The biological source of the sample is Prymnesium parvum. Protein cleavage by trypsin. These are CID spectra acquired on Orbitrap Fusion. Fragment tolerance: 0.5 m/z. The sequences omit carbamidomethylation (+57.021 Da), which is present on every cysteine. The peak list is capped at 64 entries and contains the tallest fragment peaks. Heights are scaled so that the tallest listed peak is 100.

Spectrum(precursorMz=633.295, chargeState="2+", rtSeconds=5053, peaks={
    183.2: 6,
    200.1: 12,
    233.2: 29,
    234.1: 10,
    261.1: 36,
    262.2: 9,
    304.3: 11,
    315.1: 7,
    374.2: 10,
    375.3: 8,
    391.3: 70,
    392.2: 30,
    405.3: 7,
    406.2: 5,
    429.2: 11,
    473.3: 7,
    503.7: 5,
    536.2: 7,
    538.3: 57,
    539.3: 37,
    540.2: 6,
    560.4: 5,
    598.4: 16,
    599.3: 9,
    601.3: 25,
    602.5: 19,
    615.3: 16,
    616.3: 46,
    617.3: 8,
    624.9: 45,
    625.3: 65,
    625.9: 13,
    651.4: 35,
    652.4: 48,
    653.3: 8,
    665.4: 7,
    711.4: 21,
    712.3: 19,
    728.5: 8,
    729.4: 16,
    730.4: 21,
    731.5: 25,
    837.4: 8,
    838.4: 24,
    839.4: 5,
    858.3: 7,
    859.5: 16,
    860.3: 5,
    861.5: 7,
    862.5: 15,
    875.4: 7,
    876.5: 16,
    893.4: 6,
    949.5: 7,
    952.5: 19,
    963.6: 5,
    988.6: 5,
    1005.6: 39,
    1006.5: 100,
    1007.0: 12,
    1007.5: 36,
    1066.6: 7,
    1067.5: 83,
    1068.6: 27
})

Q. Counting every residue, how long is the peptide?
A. 10 residues in total.

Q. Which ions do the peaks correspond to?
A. y2 = 304.3 | y3 = 391.3 | y4 = 538.3 | y5 = 651.4 | y6 = 837.4 | y8 = 1066.6 | b2 = 200.1 | b3 = 315.1 | b4 = 429.2 | b5 = 615.3 | b6 = 728.5 | b7 = 875.4 | y3-NH3 = 374.2 | b2-NH3 = 183.2 | b6-NH3 = 711.4 | b7-NH3 = 858.3

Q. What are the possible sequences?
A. AQDNWLFSER, very high

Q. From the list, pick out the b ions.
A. b2, b3, b4, b5, b6 and b7.

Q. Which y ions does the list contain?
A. y2, y3, y4, y5, y6 and y8.

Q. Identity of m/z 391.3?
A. The ion observed at m/z 391.3 is y3. It represents the last 3 residues (SER), charge 1+.